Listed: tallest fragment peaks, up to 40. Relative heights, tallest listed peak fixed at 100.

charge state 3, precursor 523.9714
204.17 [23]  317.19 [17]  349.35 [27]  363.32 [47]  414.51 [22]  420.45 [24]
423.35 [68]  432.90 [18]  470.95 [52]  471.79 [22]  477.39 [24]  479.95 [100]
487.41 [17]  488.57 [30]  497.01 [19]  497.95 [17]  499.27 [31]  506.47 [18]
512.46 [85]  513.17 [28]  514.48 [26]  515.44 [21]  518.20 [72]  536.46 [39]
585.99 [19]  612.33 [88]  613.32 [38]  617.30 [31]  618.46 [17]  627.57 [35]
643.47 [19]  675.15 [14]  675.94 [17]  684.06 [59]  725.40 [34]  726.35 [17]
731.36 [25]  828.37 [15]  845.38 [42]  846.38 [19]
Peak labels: 204.17 [y2], 317.19 [y3], 363.32 [b7++], 420.45 [b8++], 423.35 [y8++], 477.39 [b9++], 479.95 [y9++], 499.27 [b5], 518.20 [p-H2O+++], 536.46 [y10++], 585.99 [y11++], 612.33 [b6], 613.32 [b6 13C], 617.30 [y6], 618.46 [y6 13C], 627.57 [b12++], 684.06 [b13++], 725.40 [b7], 726.35 [b7 13C], 731.36 [y7], 828.37 [y8-NH3], 845.38 [y8], 846.38 [y8 13C]
Sequence: GKDVVIINNSNVLGK
Estimated confidence: high, 99%
Elemental formula: C68H120N20O22 | Calculated monoisotopic mass: 1568.8886 Da | Precursor error: +2.4 ppm | Matched intensity: 66% | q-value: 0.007 | Organism: Eubacterium limosum | Precursor neutral mass: 1568.892 Da | Residues whose order the peaks leave open: G1-V4, S10-V12, G14-K15

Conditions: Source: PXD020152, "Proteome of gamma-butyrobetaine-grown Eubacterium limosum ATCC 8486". The sample was sourced from Eubacterium limosum. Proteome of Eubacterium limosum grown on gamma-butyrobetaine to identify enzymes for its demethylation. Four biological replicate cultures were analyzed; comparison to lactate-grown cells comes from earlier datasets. Experimental condition: strain: ATCC 8486; genome: CP019962.1; material: cells; treatment: gamma-butyrobetaine as growth substrate; dose: 50 mM; medium: defined anaerobic low salt medium. Enzyme: trypsin. Spectrometer: Orbitrap Fusion. Fragment m/z values are accurate only to about 0.5.